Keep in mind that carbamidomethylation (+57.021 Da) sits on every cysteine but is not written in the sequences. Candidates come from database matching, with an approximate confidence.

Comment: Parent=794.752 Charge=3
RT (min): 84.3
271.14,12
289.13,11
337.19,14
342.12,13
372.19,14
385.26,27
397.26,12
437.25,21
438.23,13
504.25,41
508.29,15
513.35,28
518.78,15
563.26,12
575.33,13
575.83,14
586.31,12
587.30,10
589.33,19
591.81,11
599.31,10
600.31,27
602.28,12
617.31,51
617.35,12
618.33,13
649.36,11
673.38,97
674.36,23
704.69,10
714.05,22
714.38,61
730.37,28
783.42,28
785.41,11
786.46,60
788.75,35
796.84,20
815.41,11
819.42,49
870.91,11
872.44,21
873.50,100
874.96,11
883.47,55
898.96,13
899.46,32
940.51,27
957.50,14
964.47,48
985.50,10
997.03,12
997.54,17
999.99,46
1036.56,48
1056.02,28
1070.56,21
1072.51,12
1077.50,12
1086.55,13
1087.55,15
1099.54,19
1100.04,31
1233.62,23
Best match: ELFNIKPDEFLYSICKPLR [99%]
PTMs: only the fixed ones
Bonds covered: 14 of 18
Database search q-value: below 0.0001
Measured neutral mass: 2381.234 Da
Residues the ladder does not order: E1-L2, P7-D8, P17-R19
What each peak is: y7 = 873.50, y5 = 673.38, y6 = 786.46, y14^2 = 883.47, b10^2 = 617.31, y13^2 = 819.42, y8 = 1036.56, b4 = 504.25, precursor-H2O^3 = 788.75, y4 = 513.35, b5-NH3 = 600.31, y3 = 385.26, b10 = 1233.62, y17^3 = 714.05, y17^2 = 1070.56, y7^2 = 437.25, y16^2 iso1 = 997.54, b9 iso1 = 1087.55, y8^2 = 518.78, y9^2 iso1 = 575.83, b8 = 957.50, y5^2 = 337.19, b3-H2O = 372.19, b9 = 1086.55, y9^2 = 575.33, y16^2 = 997.03, PDEFL internal = 602.28, CK internal = 289.13, y14-NH3^2 = 874.96, b5-H2O = 599.31
Probable second peptide in the scan: TPEQFPSVVTLLAESYNPHVR, 3+, precursor 795.41. Ions: y6 = 785.41, y7 = 872.44, b9 = 985.50, y9 = 1072.51

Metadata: This sample is of Adineta vaga origin. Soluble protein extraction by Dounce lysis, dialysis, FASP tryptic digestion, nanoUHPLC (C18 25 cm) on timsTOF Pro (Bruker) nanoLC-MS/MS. Sample conditions: material: whole animal soluble protein extract. The protein sample was treated with trypsin for digestion. Spectra were acquired on timsTOF Pro.